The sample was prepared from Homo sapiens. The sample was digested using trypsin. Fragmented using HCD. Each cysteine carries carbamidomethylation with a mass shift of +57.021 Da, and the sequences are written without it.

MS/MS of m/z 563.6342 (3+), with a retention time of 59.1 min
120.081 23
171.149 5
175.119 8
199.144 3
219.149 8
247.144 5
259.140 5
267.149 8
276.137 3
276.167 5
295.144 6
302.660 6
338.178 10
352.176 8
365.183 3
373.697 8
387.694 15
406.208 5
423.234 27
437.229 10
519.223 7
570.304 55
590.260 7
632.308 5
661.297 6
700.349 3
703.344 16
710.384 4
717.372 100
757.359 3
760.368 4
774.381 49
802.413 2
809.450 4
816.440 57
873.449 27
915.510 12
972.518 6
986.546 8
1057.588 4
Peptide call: M[+15.9949]KNEIAAVVFFFTR
Conf.: very strong, 99%
Elemental formula: C79H121N19O20S | Precursor error: +3.1 ppm | From protein: Protein BTG3 (BTG3, Q14201) | Location: 1-14 | Protein's organism: Homo sapiens | Precursor neutral mass: 1687.881 Da | Order taken from the database: M1-K2, N3-E4
Ion assignments: {"120.081": "F immonium", "171.149": "internal-VV-CO", "175.119": "y1", "199.144": "internal-VV", "219.149": "internal-VF-CO", "247.144": "internal-VF", "259.140": "y2-NH3", "267.149": "internal-FF-CO", "276.137": "b2", "276.167": "y2", "295.144": "internal-FF", "352.176": "b6 2+", "387.694": "b7 2+", "406.208": "y3-NH3", "423.234": "y3", "437.229": "b8 2+", "519.223": "b4", "570.304": "y4", "632.308": "b5", "700.349": "y5-NH3", "703.344": "b6", "710.384": "b7-CH4SO", "717.372": "y5", "757.359": "b7-NH3", "774.381": "b7", "809.450": "b8-CH4SO", "816.440": "y6", "873.449": "b8", "915.510": "y7", "972.518": "b9", "986.546": "y8", "1057.588": "y9"}